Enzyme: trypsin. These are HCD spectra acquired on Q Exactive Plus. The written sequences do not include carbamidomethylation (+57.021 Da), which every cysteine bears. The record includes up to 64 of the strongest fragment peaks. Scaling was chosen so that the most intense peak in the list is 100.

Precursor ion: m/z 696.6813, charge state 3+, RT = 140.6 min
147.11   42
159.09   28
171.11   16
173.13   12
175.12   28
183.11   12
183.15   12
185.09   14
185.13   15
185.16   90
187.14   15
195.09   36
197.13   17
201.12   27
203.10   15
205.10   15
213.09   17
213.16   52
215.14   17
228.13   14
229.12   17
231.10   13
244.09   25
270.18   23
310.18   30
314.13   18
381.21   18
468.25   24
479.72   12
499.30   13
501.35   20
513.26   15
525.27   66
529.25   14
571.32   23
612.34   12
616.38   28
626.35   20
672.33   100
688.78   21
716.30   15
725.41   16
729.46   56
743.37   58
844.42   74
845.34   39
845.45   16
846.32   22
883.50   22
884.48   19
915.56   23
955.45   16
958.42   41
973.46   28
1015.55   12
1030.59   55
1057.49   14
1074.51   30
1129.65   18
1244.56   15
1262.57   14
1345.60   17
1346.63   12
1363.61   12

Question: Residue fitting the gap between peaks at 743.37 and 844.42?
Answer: Delta = 101.05; match: threonine (T) (residue mass 101.05).

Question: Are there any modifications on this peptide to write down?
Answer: None to report.

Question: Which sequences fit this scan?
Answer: IVGLDQVTGMTETAFGSAYK - high, 99%

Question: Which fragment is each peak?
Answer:
mz,ion
147.11,y1
171.11,GL internal
173.13,VT-CO internal
183.11,VT-H2O internal
185.16,a2
201.12,VT internal
203.10,TE-CO internal
205.10,FG internal
213.09,TE-H2O internal
213.16,b2
228.13,QV internal
229.12,LD internal
231.10,TE internal
244.09,DQ internal
270.18,b3
310.18,y2
381.21,y3
468.25,y4
525.27,y5
529.25,y10-NH3++
626.35,b6
672.33,y6
725.41,b7
743.37,y7
844.42,y8
955.45,y9-H2O
973.46,y9
1057.49,y10-NH3
1074.51,y10
1244.56,y12-H2O
1262.57,y12
1345.60,y13-H2O
1363.61,y13

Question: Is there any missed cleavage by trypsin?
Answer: No site was missed.

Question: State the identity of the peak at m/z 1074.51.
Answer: You are looking at y10 at m/z 1074.51, which corresponds to the last 10 residues (TETAFGSAYK), charge 1+.

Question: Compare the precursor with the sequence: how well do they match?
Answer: The expected m/z is 696.6821, making the error -1.2 ppm.

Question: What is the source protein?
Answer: Myosin-10 (Myh10, Q61879), residues 625 to 644.